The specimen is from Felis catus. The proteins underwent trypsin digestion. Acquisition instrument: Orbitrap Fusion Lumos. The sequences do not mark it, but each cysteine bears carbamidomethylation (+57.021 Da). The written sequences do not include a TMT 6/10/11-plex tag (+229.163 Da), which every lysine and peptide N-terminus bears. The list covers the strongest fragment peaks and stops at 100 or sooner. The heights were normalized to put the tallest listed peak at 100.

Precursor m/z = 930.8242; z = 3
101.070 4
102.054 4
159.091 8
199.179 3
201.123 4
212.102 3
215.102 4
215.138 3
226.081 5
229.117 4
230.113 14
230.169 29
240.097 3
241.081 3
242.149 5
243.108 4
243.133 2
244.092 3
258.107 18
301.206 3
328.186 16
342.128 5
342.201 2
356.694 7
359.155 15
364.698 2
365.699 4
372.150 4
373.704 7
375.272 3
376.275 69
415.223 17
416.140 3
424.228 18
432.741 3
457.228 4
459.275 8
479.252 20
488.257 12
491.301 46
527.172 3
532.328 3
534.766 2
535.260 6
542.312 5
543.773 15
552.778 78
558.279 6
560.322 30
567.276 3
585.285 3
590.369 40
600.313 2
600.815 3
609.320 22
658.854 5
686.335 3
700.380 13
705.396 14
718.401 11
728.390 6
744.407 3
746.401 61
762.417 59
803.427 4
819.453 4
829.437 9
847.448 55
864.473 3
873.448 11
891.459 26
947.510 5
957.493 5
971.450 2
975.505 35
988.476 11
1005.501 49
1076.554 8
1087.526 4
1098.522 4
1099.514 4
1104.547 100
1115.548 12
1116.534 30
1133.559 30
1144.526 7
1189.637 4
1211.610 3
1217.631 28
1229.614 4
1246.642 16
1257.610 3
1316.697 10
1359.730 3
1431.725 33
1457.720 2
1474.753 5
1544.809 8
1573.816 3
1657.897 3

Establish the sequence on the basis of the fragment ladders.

A precursor at m/z 930.8242 with charge 3+ means a neutral mass of 2789.451 Da.

Here is the y series, read from the C-terminus and starting from water plus a proton (19.018):
y1 376.275: +357.257 = K(+229.16)
y2 491.301: +115.026 = D
y3 590.369: +99.068 = V
y4 705.396: +115.027 = D
y5 762.417: +57.021 = G
y6 891.459: +129.042 = E
y7 1005.501: +114.042 = N
y8 1133.559: +128.058 = Q
y9 1246.642: +113.083 = L/I
y10 1359.730: +113.088 = L/I
y11 1474.753: +115.023 = D
y12 1573.816: +99.063 = V
Mass difference, last y ion to MH+: 1216.64 = unidentified residues

b series, N-terminal end first, starting from the mass of a proton (1.007):
b1 301.206: +300.199 = A with the terminal +229.16
b3 459.275: +158.069 = a gap that may be A + S, or G + T (this step gives no order)
b4 560.322: +101.047 = T
b5 746.401: +186.079 = W
b6 847.448: +101.047 = T
b7 975.505: +128.057 = Q
b8 1104.547: +129.042 = E
b9 1217.631: +113.084 = L/I
b10 1316.697: +99.066 = V
b11 1431.725: +115.028 = D
b12 1544.809: +113.084 = L/I
b13 1657.897: +113.088 = L/I

Sequence with mass gaps: A[158.069 Da]TWTQELVDLLQNEGDVDK. Leu and Ile weigh the same, so both are written L.

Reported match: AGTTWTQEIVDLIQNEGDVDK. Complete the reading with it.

GT accounts for the 158.069 gap (calc. 158.069).
Total: 2789.449 Da calculated, 2789.451 Da from the precursor.

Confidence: 99%
Labelled peaks: 101.070 Imm-Q; 102.054 Imm-E; 159.091 Imm-W; 201.123 internal DL-CO; 212.102 internal TQ-H2O; 215.102 internal VD; 215.138 internal EI-CO; 226.081 internal NE-H2O; 229.117 internal DL; 230.113 internal TQ; 230.169 tag ion; 240.097 internal QE-H2O; 242.149 internal IQ; 243.108 internal QN; 243.133 internal EI; 244.092 internal NE; 258.107 internal QE; 301.206 b1; 328.186 internal IVD; 342.201 internal EIV; 359.155 internal TQE; 372.150 internal QNE; 376.275 y1; 416.140 internal NEGD; 457.228 internal EIVD; 459.275 b3; 491.301 y2; 532.328 a4; 542.312 b4-H2O; 558.279 y8-H2O++; 560.322 b4; 590.369 y3; 705.396 y4; 718.401 a5; 728.390 b5-H2O; 744.407 y5-H2O; 746.401 b5; 762.417 y5; 819.453 a6; 829.437 b6-H2O; 847.448 b6; 873.448 y6-H2O; 891.459 y6; 947.510 a7; 957.493 b7-H2O; 975.505 b7; 988.476 y7-NH3; 1005.501 y7; 1076.554 a8; 1087.526 b8-NH3; 1104.547 b8; 1115.548 y8-H2O; 1116.534 y8-NH3; 1133.559 y8; 1189.637 a9; 1217.631 b9; 1229.614 y9-NH3; 1246.642 y9; 1316.697 b10; 1359.730 y10; 1431.725 b11; 1457.720 y11-NH3; 1474.753 y11; 1544.809 b12; 1573.816 y12; 1657.897 b13